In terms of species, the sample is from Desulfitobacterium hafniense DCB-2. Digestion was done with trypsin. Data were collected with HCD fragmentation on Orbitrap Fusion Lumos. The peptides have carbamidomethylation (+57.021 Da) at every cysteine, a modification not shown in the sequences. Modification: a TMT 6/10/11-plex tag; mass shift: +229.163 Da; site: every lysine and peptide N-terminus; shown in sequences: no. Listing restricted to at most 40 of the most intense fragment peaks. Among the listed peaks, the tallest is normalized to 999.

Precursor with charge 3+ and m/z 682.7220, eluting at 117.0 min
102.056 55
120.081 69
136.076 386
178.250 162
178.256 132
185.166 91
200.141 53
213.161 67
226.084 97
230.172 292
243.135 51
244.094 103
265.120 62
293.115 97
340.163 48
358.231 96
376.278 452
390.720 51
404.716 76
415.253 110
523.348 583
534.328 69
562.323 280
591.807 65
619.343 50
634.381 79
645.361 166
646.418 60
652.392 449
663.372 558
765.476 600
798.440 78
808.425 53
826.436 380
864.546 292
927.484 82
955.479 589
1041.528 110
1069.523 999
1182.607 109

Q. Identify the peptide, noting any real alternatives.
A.
1. QGFTYENIVLEFK [confident, 99%]

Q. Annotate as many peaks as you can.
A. 102.056 = immonium E, 120.081 = immonium F, 136.076 = immonium Y, 185.166 = internal IV-CO, 213.161 = internal IV, 226.084 = internal EN-H2O, 230.172 = intact tag, 243.135 = internal LE, 244.094 = internal EN, 265.120 = internal TY, 293.115 = internal YE, 358.231 = b1, 376.278 = y1, 415.253 = b2, 523.348 = y2, 534.328 = a3, 562.323 = b3, 634.381 = y3-H2O, 645.361 = b4-H2O, 652.392 = y3, 663.372 = b4, 765.476 = y4, 798.440 = a5, 808.425 = b5-H2O, 826.436 = b5, 864.546 = y5, 927.484 = a6, 955.479 = b6, 1041.528 = a7, 1069.523 = b7, 1182.607 = b8

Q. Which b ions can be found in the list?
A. b1, b2, b3, b4, b5, b6, b7 and b8.

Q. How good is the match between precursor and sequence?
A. Calculated m/z: 682.7153; error: +9.9 ppm.

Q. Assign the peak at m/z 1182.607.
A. Peak m/z 1182.607 -> b8: the first 8 residues (QGFTYENI), charge 1+.

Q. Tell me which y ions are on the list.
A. y1, y2, y3, y4 and y5.